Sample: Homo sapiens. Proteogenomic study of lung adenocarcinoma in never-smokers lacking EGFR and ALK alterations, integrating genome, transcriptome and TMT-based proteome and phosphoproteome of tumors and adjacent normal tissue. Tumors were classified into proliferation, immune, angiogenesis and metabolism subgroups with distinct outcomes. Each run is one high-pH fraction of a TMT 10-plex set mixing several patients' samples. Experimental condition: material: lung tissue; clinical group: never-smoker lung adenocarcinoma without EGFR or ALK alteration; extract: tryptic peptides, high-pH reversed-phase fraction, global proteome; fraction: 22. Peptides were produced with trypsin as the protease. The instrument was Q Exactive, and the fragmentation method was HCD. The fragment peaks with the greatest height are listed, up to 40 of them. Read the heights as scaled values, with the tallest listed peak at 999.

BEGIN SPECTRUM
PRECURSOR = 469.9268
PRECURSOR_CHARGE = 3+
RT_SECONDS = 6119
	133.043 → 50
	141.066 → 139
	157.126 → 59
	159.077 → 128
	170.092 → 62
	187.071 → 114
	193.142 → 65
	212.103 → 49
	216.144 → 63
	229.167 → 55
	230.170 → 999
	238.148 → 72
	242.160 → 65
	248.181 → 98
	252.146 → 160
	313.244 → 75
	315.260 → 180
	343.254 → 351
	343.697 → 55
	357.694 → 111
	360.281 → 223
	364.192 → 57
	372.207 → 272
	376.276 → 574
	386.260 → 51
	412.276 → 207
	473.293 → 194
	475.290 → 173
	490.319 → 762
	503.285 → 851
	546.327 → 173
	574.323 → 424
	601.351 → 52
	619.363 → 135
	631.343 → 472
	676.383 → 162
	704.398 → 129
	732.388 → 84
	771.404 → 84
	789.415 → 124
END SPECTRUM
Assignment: [TMT6plex]-LC[Carbamidomethyl]AGTGENK[TMT6plex]
Estimated probability: 99%
Alternative assignments: none found
Error: -0.5 ppm; Intensity explained: 78%; Protein match: Lactotransferrin (LTF, P02788); Organism: Homo sapiens; Observed mass: 1406.759 Da; Order not fixed by the main ion series: none
Fragment matches: 133.043 [imm. C(cam)], 141.066 [internal-GT-H2O], 159.077 [internal-GT], 187.071 [internal-GE], 230.170 [tag ion], 315.260 [a_1], 343.254 [b_1], 376.276 [y_1], 473.293 [y_2-NH3], 475.290 [a_2], 490.319 [y_2], 503.285 [b_2], 546.327 [a_3], 574.323 [b_3], 601.351 [y_3-H2O], 619.363 [y_3], 631.343 [b_4], 676.383 [y_4], 704.398 [a_5], 732.388 [b_5], 771.404 [b_6-H2O], 789.415 [b_6]